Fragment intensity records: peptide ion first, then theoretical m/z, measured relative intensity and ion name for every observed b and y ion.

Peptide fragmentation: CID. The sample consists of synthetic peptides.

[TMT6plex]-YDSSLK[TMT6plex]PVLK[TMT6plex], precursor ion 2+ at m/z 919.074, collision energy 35
moz 376.276 | intensity 220 | label y1
moz 393.234 | intensity 50 | label b1
moz 489.360 | intensity 180 | label y2
moz 508.260 | intensity 390 | label b2
moz 521.873 | intensity 60 | label y5^2+
moz 576.837 | intensity 100 | label b6^2+
moz 578.415 | intensity 40 | label y6^2+
moz 588.428 | intensity 30 | label y3
moz 595.292 | intensity 50 | label b3
moz 621.931 | intensity 30 | label y7^2+
moz 625.363 | intensity 10 | label b7^2+
moz 665.447 | intensity 1000 | label y8^2+
moz 674.897 | intensity 140 | label b8^2+
moz 682.325 | intensity 110 | label b4
moz 685.481 | intensity 1000 | label y4
moz 722.961 | intensity 120 | label y9^2+
moz 731.440 | intensity 200 | label b9^2+
moz 795.409 | intensity 140 | label b5
moz 1042.739 | intensity 210 | label y5
moz 1152.667 | intensity 800 | label b6
moz 1155.823 | intensity 70 | label y6
moz 1242.855 | intensity 70 | label y7
moz 1249.719 | intensity 20 | label b7
moz 1329.887 | intensity 380 | label y8
moz 1348.788 | intensity 150 | label b8
moz 1444.914 | intensity 100 | label y9
moz 1461.872 | intensity 230 | label b9

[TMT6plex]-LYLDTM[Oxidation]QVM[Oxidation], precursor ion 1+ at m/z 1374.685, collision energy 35
moz 506.318 | intensity 60 | label b2
moz 619.402 | intensity 90 | label b3
moz 734.429 | intensity 500 | label b4
moz 835.476 | intensity 140 | label b5
moz 869.374 | intensity 10 | label y7
moz 982.512 | intensity 120 | label b6
moz 1032.438 | intensity 40 | label y8
moz 1110.570 | intensity 310 | label b7
moz 1209.639 | intensity 1000 | label b8

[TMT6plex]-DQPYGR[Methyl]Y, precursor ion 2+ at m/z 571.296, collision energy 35
moz 182.081 | intensity 10 | label y1
moz 335.171 | intensity 150 | label y5^2+
moz 345.197 | intensity 1000 | label b1
moz 352.198 | intensity 10 | label y2
moz 409.219 | intensity 50 | label y3
moz 473.256 | intensity 490 | label b2
moz 480.759 | intensity 170 | label b6^2+
moz 669.336 | intensity 460 | label y5
moz 733.372 | intensity 390 | label b4
moz 790.393 | intensity 330 | label b5
moz 797.394 | intensity 790 | label y6

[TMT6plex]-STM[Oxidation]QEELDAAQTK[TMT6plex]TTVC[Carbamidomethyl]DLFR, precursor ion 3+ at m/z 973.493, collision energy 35
moz 435.271 | intensity 263 | label y3
moz 799.432 | intensity 105 | label y11^2+
moz 822.386 | intensity 53 | label b5
moz 834.951 | intensity 53 | label y12^2+
moz 870.469 | intensity 1000 | label y13^2+
moz 910.445 | intensity 105 | label y7
moz 927.983 | intensity 53 | label y14^2+
moz 951.429 | intensity 105 | label b6
moz 954.493 | intensity 105 | label b13^2+
moz 984.525 | intensity 105 | label y15^2+
moz 1011.493 | intensity 53 | label y8
moz 1049.046 | intensity 105 | label y16^2+
moz 1105.075 | intensity 53 | label b16^2+
moz 1113.567 | intensity 105 | label y17^2+
moz 1179.540 | intensity 211 | label b8
moz 1242.604 | intensity 474 | label b18^2+
moz 1372.680 | intensity 158 | label b20^2+

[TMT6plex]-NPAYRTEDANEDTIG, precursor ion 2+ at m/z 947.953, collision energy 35
moz 344.213 | intensity 80 | label b1
moz 441.266 | intensity 20 | label b2
moz 512.303 | intensity 30 | label b3
moz 531.282 | intensity 70 | label b7^2+
moz 588.796 | intensity 340 | label b8^2+
moz 610.773 | intensity 10 | label y11^2+
moz 624.315 | intensity 30 | label b9^2+
moz 648.284 | intensity 10 | label y6
moz 675.366 | intensity 40 | label b4
moz 681.336 | intensity 70 | label b10^2+
moz 719.321 | intensity 100 | label y7
moz 745.857 | intensity 80 | label b11^2+
moz 776.350 | intensity 90 | label y14^2+
moz 803.371 | intensity 1000 | label b12^2+
moz 831.467 | intensity 130 | label b5
moz 834.348 | intensity 30 | label y8
moz 853.895 | intensity 520 | label b13^2+
moz 910.437 | intensity 430 | label b14^2+
moz 932.515 | intensity 10 | label b6
moz 1061.558 | intensity 30 | label b7
moz 1176.585 | intensity 100 | label b8
moz 1220.539 | intensity 20 | label y11
moz 1247.622 | intensity 10 | label b9
moz 1383.602 | intensity 20 | label y12
moz 1551.692 | intensity 70 | label y14
moz 1605.734 | intensity 10 | label b12

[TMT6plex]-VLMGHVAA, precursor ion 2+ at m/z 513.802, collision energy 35
moz 260.160 | intensity 10 | label y3
moz 384.225 | intensity 950 | label b5^2+
moz 397.219 | intensity 30 | label y4
moz 433.760 | intensity 890 | label b6^2+
moz 442.323 | intensity 20 | label b2
moz 469.278 | intensity 1000 | label b7^2+
moz 573.363 | intensity 10 | label b3
moz 630.385 | intensity 40 | label b4
moz 767.444 | intensity 120 | label b5

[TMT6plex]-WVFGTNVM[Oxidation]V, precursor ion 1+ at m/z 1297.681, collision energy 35
moz 416.250 | intensity 60 | label b1
moz 515.318 | intensity 200 | label b2
moz 662.386 | intensity 180 | label b3
moz 719.408 | intensity 130 | label b4
moz 783.371 | intensity 50 | label y7
moz 820.456 | intensity 190 | label b5
moz 882.439 | intensity 50 | label y8
moz 934.498 | intensity 380 | label b6
moz 1033.567 | intensity 1000 | label b7
moz 1180.602 | intensity 370 | label b8

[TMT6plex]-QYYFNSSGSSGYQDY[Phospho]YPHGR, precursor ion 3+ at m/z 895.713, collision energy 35
moz 315.161 | intensity 30 | label y5^2+
moz 358.229 | intensity 80 | label b1
moz 369.199 | intensity 30 | label y3
moz 436.676 | intensity 130 | label y6^2+
moz 466.252 | intensity 1000 | label y4
moz 494.190 | intensity 70 | label y7^2+
moz 521.292 | intensity 210 | label b2
moz 558.219 | intensity 70 | label y8^2+
moz 629.315 | intensity 720 | label y5
moz 639.751 | intensity 150 | label y9^2+
moz 668.261 | intensity 290 | label y10^2+
moz 684.355 | intensity 420 | label b3
moz 711.777 | intensity 150 | label y11^2+
moz 755.293 | intensity 120 | label y12^2+
moz 783.804 | intensity 140 | label y13^2+
moz 827.320 | intensity 200 | label y14^2+
moz 831.424 | intensity 600 | label b4
moz 870.836 | intensity 290 | label y15^2+
moz 872.345 | intensity 520 | label y6
moz 927.858 | intensity 80 | label y16^2+
moz 945.467 | intensity 500 | label b5
moz 987.372 | intensity 680 | label y7
moz 1001.392 | intensity 100 | label y17^2+
moz 1032.499 | intensity 300 | label b6
moz 1115.431 | intensity 70 | label y8
moz 1119.531 | intensity 350 | label b7
moz 1164.455 | intensity 50 | label y19^2+
moz 1176.552 | intensity 280 | label b8
moz 1227.499 | intensity 450 | label b18^2+
moz 1256.010 | intensity 240 | label b19^2+
moz 1263.584 | intensity 320 | label b9
moz 1278.494 | intensity 120 | label y9
moz 1335.515 | intensity 180 | label y10
moz 1350.616 | intensity 200 | label b10
moz 1407.638 | intensity 180 | label b11
moz 1422.547 | intensity 60 | label y11
moz 1509.579 | intensity 20 | label y12
moz 1566.601 | intensity 40 | label y13
moz 1570.701 | intensity 140 | label b12
moz 1698.760 | intensity 40 | label b13
moz 1813.787 | intensity 50 | label b14

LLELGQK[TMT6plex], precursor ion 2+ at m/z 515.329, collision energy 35
moz 227.175 | intensity 210 | label b2
moz 337.724 | intensity 40 | label y4^2+
moz 356.218 | intensity 430 | label b3
moz 376.276 | intensity 550 | label y1
moz 402.245 | intensity 330 | label y5^2+
moz 458.787 | intensity 90 | label y6^2+
moz 469.302 | intensity 360 | label b4
moz 504.334 | intensity 330 | label y2
moz 526.324 | intensity 80 | label b5
moz 561.356 | intensity 1000 | label y3
moz 654.382 | intensity 230 | label b6
moz 674.440 | intensity 520 | label y4
moz 803.482 | intensity 210 | label y5

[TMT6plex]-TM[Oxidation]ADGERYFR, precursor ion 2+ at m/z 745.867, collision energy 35
moz 485.251 | intensity 71 | label y3
moz 641.352 | intensity 250 | label y4
moz 658.811 | intensity 143 | label b9^2+
moz 664.317 | intensity 821 | label b4
moz 721.339 | intensity 36 | label b5
moz 827.416 | intensity 1000 | label y6
moz 850.381 | intensity 143 | label b6
moz 942.443 | intensity 36 | label y7
moz 1316.614 | intensity 71 | label b9

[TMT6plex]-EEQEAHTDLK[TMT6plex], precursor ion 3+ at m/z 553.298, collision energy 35
moz 245.184 | intensity 20 | label y2^2+
moz 353.221 | intensity 10 | label y4^2+
moz 359.213 | intensity 60 | label b1
moz 376.276 | intensity 430 | label y1
moz 421.750 | intensity 460 | label y5^2+
moz 457.269 | intensity 780 | label y6^2+
moz 477.230 | intensity 1000 | label b6^2+
moz 488.255 | intensity 140 | label b2
moz 489.360 | intensity 610 | label y2
moz 521.790 | intensity 400 | label y7^2+
moz 527.754 | intensity 740 | label b7^2+
moz 585.819 | intensity 660 | label y8^2+
moz 604.387 | intensity 670 | label y3
moz 616.314 | intensity 80 | label b3
moz 641.809 | intensity 240 | label b9^2+
moz 650.341 | intensity 30 | label y9^2+
moz 705.434 | intensity 960 | label y4
moz 745.357 | intensity 810 | label b4
moz 816.394 | intensity 810 | label b5
moz 842.493 | intensity 60 | label y5
moz 953.453 | intensity 30 | label b6

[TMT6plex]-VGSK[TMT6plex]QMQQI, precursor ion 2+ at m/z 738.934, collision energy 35
moz 329.239 | intensity 60 | label b1
moz 386.260 | intensity 20 | label b2
moz 415.779 | intensity 20 | label b4^2+
moz 473.292 | intensity 20 | label b3
moz 479.808 | intensity 90 | label b5^2+
moz 545.328 | intensity 130 | label b6^2+
moz 609.357 | intensity 340 | label b7^2+
moz 673.387 | intensity 1000 | label b8^2+
moz 830.550 | intensity 30 | label b4
moz 958.609 | intensity 50 | label b5
moz 1004.576 | intensity 30 | label y6
moz 1089.649 | intensity 60 | label b6
moz 1091.608 | intensity 20 | label y7
moz 1148.630 | intensity 170 | label y8
moz 1217.708 | intensity 50 | label b7